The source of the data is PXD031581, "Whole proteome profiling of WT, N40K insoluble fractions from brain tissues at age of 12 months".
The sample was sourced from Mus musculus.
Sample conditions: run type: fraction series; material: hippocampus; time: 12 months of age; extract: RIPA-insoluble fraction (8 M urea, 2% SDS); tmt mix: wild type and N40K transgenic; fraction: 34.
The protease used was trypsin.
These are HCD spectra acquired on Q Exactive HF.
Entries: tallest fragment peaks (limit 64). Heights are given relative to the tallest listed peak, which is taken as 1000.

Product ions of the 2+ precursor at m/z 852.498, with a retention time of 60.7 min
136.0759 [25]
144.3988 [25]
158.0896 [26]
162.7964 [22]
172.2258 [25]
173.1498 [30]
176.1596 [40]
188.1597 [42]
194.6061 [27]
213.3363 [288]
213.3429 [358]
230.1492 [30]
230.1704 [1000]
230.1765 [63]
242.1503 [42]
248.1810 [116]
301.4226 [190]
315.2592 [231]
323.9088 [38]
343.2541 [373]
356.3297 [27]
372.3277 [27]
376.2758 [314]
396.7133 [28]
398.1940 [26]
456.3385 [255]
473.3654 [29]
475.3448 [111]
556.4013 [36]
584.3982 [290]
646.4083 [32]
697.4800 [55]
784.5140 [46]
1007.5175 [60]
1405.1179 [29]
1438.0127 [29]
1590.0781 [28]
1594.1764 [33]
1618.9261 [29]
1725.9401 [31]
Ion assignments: y1 = 376.2758, y2 = 475.3448, y4 = 646.4083, y7 = 1007.5175, b1 = 343.2541, b2 = 456.3385, b3 = 584.3982, b4 = 697.4800, b5 = 784.5140, a1 = 315.2592, a3 = 556.4013, tag ion = 230.1704
Suggested sequence: (tmt)-LLQLSC(cam)NGNVK(tmt)
How sure: 99%
Modified residues: a TMT 6/10/11-plex tag on the N-terminus, carbamidomethylation on C6 and a TMT 6/10/11-plex tag on K11 | Elemental formula: C68[13C]8H132N18[15N]2O21S | Organism: Mus musculus | Stretches of unproven order: C6-N7, G8-N9